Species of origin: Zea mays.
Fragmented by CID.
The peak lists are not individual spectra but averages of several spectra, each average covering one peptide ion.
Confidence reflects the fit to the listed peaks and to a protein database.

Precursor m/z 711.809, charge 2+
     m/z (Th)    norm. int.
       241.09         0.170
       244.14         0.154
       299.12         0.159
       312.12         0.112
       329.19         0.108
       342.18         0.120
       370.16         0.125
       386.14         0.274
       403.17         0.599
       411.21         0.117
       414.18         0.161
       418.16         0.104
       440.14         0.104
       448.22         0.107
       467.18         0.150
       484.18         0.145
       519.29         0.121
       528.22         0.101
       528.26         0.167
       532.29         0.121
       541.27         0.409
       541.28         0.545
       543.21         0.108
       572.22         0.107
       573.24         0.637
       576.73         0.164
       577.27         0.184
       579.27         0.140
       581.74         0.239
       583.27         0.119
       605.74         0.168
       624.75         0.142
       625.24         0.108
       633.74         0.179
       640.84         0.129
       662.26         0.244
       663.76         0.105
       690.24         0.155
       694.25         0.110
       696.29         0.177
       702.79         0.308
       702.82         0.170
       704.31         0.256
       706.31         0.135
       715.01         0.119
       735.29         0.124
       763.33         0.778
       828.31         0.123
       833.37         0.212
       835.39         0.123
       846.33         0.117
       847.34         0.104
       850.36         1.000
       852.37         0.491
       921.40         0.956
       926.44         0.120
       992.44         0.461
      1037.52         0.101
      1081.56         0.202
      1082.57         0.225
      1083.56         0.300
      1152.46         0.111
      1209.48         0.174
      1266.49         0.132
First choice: VGGGC(+57.02)AASGEELC(+57.02)R
Match confidence: very high
Also possible: none found
Calculated monoisotopic mass: 1421.6027 Da; Intensity explained: 43%; Residues the ladder does not order: L12-R14
Labelled peaks: 448.22 y3; 577.27 y4; 706.31 y5; 763.33 y6; 850.36 y7; 921.40 y8; 992.44 y9; 1152.46 y10; 576.73 y10^2; 1209.48 y11; 1266.49 y12; 662.26 y13^2; 573.24 b7; 846.33 b10; 624.75 y12-H2O^2; 625.24 y12-NH3^2; 484.18 b6-H2O; 828.31 b10-H2O; 702.79 precursor-H2O^2; 847.34 b10 13C